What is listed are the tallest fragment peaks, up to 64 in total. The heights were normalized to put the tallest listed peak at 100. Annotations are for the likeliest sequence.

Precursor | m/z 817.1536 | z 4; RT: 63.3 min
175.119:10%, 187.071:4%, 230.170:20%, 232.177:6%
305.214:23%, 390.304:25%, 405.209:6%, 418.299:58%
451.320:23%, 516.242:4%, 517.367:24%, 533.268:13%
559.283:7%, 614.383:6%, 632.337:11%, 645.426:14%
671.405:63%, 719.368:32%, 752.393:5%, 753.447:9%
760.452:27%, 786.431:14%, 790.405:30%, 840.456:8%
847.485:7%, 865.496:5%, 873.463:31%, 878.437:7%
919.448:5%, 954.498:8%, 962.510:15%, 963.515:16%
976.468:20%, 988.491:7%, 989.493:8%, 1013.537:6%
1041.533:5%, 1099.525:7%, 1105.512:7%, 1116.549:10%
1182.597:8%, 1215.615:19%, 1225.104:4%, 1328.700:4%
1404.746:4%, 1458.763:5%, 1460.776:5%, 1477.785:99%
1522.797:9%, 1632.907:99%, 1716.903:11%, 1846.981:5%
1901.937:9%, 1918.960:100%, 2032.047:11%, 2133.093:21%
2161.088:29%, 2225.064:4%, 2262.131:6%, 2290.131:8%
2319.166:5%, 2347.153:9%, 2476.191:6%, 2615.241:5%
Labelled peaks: 175.12: y(1); 405.21: y(3); 533.27: y(4); 632.34: y(5); 719.37: y(6); 790.41: y(7); 919.45: y(8); 976.47: y(9); 1105.51: y(10); 2225.06: y(20); 559.28: b(5); 840.46: b(8); 954.50: b(9); 1041.53: b(10); 1522.80: b(14); 1918.96: b(18); 2032.05: b(19); 2161.09: b(20); 2290.13: b(21); 2347.15: b(22); 2476.19: b(23); 516.24: y(4)-NH3; 1901.94: b(18)-NH3; 1013.54: a(10); 2133.09: a(20); 2262.13: a(21); 2319.17: a(22)
Leading candidate: SDSLRPALNSPVERPSPDLEEGEASVQTER
Assignment confidence: firm
Modifications: none
Formula: C135H221N41O53
Error: -0.2 ppm
Matched intensity: 35%
Neutral mass: 3264.585 Da
Residues the ladder does not order: S1-R5, P6-L8, P11-R14, P15-D18, T28-E29

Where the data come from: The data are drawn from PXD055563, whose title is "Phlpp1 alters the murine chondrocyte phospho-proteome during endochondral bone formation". The sample derives from Mus musculus. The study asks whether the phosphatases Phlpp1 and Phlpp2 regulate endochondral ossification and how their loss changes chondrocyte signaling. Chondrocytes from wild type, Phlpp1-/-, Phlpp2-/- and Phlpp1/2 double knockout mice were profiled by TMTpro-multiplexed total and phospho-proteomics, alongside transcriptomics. Sample details: material: chondrocytes; extract: total protein (unenriched); fraction: 03. The digest was prepared with trypsin. Spectra from Orbitrap Fusion Lumos.